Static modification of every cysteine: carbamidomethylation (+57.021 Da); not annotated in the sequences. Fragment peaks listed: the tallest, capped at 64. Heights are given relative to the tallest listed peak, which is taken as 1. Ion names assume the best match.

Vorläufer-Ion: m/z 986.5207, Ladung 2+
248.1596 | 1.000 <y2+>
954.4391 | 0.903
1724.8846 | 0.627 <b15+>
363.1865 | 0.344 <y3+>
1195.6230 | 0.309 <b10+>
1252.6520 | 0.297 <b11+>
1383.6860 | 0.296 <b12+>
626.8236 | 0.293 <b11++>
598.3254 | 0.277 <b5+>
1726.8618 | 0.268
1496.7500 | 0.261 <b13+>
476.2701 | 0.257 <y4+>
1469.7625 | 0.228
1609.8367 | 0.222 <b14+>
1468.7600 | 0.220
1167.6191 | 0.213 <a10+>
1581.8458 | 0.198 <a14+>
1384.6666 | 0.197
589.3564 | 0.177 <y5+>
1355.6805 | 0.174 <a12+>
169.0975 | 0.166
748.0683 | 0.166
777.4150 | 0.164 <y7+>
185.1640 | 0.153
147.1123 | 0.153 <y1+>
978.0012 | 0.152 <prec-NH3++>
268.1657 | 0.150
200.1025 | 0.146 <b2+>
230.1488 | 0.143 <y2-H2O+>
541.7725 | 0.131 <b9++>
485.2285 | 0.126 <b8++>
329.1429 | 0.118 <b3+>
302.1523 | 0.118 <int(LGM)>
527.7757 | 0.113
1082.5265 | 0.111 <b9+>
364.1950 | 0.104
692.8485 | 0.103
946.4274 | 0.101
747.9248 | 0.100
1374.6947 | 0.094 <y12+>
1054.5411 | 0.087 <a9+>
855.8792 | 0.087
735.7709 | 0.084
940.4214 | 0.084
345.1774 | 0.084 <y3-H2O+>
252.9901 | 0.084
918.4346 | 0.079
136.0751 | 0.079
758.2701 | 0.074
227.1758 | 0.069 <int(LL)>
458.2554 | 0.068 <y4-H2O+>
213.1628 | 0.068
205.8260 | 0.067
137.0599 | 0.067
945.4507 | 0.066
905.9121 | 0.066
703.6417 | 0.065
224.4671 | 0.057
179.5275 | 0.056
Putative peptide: AQELRPNCLLGMLLDTK, probability 99%
Mods: only the fixed ones
Elemental formula: C84H146N24O26S2
Theoretical neutral mass: 1971.0282 Da
Cleavages seen: 12 of 16
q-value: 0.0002
Species: Plasmodium falciparum
Measured neutral mass: 1971.027 Da

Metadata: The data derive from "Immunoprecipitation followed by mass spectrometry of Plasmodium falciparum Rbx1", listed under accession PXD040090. The sample originates from Plasmodium falciparum 3D7. Interaction partners of the Plasmodium falciparum RING-box protein Rbx1 were identified by Myc-Trap immunoprecipitation from parasites episomally expressing myc-tagged PfRbx1. Wild type D10 parasites processed the same way served as the control, with three experiments each. Sample conditions: genotype: episomal PfRbx1-myc expression; treatment: Myc-Trap immunoprecipitation; extract: anti-Myc immunoprecipitate eluate. Protease for the digest: trypsin. The peptide ions were fragmented by HCD; the mass spectrometer was Q Exactive HF.